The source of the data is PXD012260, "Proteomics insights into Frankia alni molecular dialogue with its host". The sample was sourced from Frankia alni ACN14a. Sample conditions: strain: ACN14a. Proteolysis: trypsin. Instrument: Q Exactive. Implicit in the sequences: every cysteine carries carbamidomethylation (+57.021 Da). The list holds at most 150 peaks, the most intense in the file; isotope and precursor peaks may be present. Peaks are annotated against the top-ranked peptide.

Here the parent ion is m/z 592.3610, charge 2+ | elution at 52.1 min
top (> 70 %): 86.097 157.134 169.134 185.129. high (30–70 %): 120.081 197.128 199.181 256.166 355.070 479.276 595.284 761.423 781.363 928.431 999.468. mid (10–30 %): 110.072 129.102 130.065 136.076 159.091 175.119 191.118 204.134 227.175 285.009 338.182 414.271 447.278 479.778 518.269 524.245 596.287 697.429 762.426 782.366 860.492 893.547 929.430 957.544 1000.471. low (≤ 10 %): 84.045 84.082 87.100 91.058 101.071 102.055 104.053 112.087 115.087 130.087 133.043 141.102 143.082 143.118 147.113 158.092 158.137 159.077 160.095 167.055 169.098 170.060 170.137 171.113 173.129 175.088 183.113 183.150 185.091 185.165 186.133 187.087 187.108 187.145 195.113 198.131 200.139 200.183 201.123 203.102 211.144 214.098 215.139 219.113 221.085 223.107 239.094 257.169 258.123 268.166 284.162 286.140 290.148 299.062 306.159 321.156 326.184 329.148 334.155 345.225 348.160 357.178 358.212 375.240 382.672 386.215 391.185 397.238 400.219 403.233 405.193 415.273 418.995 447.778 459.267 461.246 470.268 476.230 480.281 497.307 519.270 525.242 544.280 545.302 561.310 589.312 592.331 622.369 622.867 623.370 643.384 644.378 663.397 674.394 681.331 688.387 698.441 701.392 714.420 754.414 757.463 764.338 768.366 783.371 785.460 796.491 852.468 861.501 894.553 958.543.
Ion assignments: 147.113 y1 +K | 204.134 y2 +G | 414.271 y4 +PL | 561.310 y5 +M(ox) | 674.394 y6 +L | 761.423 y7 +S | 860.492 y8 +V | 957.544 y9 +P | 479.276 y9++ | 227.175 b2 +LI | 129.102 y1-H2O | 130.087 y1-NH3 | 187.108 y2-NH3 | 497.307 y5-CH4SO | 544.280 y5-NH3 | 697.429 y7-CH4SO | 796.491 y8-CH4SO | 893.547 y9-CH4SO | 447.278 y9-CH4SO++ | 470.268 y9-H2O++ | 199.181 a2 | 268.166 int. PLG | 284.162 int. PVS | 348.160 int. SLM(ox) | 84.082 immonium K-NH3 | 86.097 immonium L/I | 104.053 immonium M | 87.100 immonium L/I isotope | 200.183 a2 isotope | 415.273 y4 isotope | 447.778 y9-CH4SO++ isotope | 479.778 y9++ isotope | 480.281 y9++ 2nd isotope | 762.426 y7 isotope | 861.501 y8 isotope | 894.553 y9-CH4SO isotope | 958.543 y9 isotope
Likeliest peptide: LIPVSLM(ox)PLGK, 0.99
PTMs: oxidation on M7
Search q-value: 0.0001
Neutral mass: 1182.707 Da
Residues the ladder does not order: P8-L9
Probably mixed in: LGDIAAAIGAVGR [z=2] - 171.113 b2 | 175.119 y1 | 286.140 b3 | 459.267 y5 | 643.384 y7 | 785.460 y9